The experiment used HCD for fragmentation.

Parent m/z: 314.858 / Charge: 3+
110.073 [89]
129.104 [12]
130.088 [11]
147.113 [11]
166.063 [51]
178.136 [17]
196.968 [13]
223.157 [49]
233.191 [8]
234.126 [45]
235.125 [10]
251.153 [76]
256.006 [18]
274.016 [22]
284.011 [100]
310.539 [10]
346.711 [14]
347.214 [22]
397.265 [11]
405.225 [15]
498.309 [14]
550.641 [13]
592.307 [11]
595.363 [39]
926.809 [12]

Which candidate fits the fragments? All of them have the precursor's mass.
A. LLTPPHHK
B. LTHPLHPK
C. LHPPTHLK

Answer: C, LHPPTHLK.

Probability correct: 0.99
Fragment annotation: 147.11 is y1, 397.27 is y3, 498.31 is y4, 595.36 is y5, 346.71 is y6++, 251.15 is b2, 129.10 is y1-H2O, 130.09 is y1-NH3, 223.16 is a2, 110.07 is imm H